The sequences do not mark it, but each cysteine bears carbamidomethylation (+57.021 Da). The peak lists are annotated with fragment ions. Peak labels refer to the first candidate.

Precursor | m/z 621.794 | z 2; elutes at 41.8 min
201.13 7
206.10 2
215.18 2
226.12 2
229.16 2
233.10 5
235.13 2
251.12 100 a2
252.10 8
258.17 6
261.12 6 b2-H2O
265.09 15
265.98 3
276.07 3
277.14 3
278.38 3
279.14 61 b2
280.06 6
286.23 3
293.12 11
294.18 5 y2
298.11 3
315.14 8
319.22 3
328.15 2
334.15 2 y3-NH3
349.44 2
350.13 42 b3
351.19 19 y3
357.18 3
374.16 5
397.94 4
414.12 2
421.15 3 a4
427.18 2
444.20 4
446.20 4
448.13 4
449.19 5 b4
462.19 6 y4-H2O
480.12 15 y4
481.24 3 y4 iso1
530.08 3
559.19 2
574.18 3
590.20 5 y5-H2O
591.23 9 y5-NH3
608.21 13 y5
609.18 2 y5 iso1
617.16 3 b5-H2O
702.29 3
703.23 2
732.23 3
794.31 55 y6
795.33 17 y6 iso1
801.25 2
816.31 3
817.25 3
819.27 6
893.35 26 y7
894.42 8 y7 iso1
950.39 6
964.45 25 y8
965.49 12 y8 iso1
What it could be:
- DYAVWQEGFK (firm)
Mods: none
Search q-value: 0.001

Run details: The sample material stems from Bacillus subtilis subsp. subtilis NCIB 3610 = ATCC 6051 = DSM 10. Recorded for this sample: strain: NCIB 3610; material: pellicle biofilm cells; time: 28 h. Proteins were proteolysed with trypsin. These are HCD spectra. Fragments were measured at unit resolution, so match them within 0.5 m/z.